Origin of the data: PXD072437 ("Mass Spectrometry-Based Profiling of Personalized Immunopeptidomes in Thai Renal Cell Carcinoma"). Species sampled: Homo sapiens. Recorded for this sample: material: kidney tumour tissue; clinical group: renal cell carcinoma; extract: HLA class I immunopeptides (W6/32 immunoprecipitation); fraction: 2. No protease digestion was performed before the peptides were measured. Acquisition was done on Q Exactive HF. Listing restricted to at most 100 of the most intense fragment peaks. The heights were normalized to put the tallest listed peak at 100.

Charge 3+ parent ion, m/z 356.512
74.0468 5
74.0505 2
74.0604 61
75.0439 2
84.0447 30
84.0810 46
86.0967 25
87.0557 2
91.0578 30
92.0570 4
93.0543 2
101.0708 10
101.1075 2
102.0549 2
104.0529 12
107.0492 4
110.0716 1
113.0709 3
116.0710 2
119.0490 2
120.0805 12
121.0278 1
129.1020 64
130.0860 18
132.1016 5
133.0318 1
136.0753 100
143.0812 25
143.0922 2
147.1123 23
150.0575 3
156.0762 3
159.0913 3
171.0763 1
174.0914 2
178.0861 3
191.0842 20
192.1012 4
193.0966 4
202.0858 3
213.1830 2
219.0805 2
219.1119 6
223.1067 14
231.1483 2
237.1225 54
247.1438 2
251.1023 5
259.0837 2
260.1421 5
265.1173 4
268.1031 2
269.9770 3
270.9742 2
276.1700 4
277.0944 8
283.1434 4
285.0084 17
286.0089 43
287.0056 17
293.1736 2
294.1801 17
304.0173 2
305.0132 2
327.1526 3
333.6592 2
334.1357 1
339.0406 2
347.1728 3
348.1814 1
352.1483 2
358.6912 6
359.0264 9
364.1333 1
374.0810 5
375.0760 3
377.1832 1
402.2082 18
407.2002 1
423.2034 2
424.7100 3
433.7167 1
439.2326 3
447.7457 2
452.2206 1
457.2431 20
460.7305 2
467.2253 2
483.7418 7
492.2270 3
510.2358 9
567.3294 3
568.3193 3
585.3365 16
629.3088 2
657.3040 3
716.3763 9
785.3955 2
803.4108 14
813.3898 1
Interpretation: TYSMKYFK 99%
Elemental formula: C51H74N10O13S
Bonds covered: 7 of 7
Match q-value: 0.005
Protein: Versican core protein (VCAN, P13611)
Residues: 3361-3368
Neutral mass: 1066.514 Da
Residues whose order the peaks leave open: none
Peak labels:
- 74.06: y1++
- 84.08: Imm-K-NH3
- 101.11: Imm-K
- 104.05: Imm-M
- 120.08: Imm-F
- 129.10: y1-H2O
- 130.09: y1-NH3
- 136.08: Imm-Y
- 147.11: y1
- 191.08: int(SM-CO)
- 219.08: int(SM)
- 223.11: int(YS-CO)
- 237.12: a2
- 251.10: int(YS)
- 260.14: int(MK)
- 265.12: b2
- 276.17: y2-H2O
- 293.17: y4++
- 294.18: y2
- 334.14: b3-H2O
- 347.17: int(SMK)
- 352.15: b3
- 358.69: y5++
- 402.21: y6++
- 423.20: int(MKY)
- 439.23: y3-H2O
- 457.24: y3
- 483.74: y7++
- 510.24: int(YSMK)
- 567.33: y4-H2O
- 585.34: y4
- 716.38: y5
- 785.40: y6-H2O
- 803.41: y6